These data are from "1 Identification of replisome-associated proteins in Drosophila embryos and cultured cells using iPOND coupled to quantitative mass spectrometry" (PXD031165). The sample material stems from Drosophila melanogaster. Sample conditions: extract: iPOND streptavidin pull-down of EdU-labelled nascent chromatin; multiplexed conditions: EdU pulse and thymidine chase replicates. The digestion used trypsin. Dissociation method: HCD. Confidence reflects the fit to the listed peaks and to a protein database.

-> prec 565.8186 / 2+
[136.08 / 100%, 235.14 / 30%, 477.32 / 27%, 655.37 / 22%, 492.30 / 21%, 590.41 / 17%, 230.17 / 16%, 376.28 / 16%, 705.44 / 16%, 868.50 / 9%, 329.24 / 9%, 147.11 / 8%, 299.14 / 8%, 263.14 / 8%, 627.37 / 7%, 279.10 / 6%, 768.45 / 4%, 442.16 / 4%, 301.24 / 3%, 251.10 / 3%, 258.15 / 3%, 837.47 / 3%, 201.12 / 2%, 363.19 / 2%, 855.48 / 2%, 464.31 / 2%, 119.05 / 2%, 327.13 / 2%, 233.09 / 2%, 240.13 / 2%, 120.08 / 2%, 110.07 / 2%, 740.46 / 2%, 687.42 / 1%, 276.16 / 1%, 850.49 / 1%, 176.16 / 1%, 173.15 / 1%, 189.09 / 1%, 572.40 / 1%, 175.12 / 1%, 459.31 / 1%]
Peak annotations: {"376.28": "y1", "477.32": "y2", "590.41": "y3", "705.44": "y4", "868.50": "y5", "263.14": "b2", "459.31": "y2-H2O", "572.40": "y3-H2O", "687.42": "y4-H2O", "850.49": "y5-H2O", "235.14": "a2", "251.10": "int. YD-CO", "279.10": "int. YD", "299.14": "int. YY-CO", "327.13": "int. YY", "442.16": "int. YYD", "136.08": "Imm-Y", "230.17": "cleaved tag"}
Sequence: VYYDLTK[TMT6plex]
Match confidence: 0.99
Modified residues: a TMT 6/10/11-plex tag on K7
Elemental formula: C51[13C]4H84N9[15N]O15
Monoisotopic mass: 1129.6222 Da
Bonds covered: 5 of 6
From protein: 2-oxoglutarate dehydrogenase, mitochondrial (Ogdh1, A8JNU6)
Residues: 900-906
Protein's organism: Drosophila melanogaster
Observed mass: 1129.623 Da